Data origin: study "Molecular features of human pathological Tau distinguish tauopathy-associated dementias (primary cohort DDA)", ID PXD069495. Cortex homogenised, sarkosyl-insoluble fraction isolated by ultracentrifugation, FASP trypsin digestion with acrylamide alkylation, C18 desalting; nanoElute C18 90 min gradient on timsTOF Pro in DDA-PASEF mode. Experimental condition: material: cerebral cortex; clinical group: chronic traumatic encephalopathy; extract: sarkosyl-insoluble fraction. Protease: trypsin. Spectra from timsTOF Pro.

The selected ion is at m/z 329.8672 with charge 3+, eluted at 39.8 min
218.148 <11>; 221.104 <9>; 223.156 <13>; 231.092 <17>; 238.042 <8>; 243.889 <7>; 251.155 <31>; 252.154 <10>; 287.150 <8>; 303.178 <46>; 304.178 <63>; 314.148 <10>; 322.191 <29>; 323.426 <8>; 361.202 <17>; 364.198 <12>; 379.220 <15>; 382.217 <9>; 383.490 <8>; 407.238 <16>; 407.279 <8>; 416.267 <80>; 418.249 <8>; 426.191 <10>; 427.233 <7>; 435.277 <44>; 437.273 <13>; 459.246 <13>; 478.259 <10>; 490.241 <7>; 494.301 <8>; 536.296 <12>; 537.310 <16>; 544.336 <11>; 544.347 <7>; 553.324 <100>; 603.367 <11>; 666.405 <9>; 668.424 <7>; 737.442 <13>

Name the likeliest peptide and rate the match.
* HLAIHLQR (99%)

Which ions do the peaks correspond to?
223.156 a2, 251.155 b2, 303.178 y2, 304.178 b3-H2O, 322.191 b3, 407.238 b7^2, 407.279 a4, 416.267 y3, 435.277 b4, 494.301 parent^2, 536.296 y4-NH3, 553.324 y4, 666.405 y5, 737.442 y6